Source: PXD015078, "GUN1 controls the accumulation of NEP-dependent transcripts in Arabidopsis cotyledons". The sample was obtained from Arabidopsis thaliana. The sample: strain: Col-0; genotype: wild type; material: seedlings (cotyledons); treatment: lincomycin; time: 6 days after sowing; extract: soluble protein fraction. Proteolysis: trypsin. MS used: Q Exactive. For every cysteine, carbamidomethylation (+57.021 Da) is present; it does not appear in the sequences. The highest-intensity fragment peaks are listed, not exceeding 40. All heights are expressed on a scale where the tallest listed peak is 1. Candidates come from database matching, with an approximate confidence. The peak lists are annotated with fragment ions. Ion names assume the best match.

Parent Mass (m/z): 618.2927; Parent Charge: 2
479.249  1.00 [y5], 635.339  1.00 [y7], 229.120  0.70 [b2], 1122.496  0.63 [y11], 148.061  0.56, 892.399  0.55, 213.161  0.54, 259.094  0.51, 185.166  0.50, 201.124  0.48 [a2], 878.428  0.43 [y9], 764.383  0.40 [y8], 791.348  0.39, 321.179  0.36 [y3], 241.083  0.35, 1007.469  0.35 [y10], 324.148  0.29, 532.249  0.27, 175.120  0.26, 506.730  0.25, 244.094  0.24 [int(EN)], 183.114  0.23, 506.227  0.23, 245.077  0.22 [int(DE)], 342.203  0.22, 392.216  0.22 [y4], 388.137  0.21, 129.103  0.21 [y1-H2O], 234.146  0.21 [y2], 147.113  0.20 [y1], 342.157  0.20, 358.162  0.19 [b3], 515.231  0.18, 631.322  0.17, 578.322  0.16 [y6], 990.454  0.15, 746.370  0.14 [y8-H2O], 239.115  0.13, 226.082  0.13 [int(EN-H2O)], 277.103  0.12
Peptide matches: {"IDENEGVSASSK": 0.99}
Theoretical neutral mass: 1234.5677 Da
Precursor mass error: +2.5 ppm
Intensity explained: 53%
Observed mass: 1234.571 Da
Residues the ladder does not order: none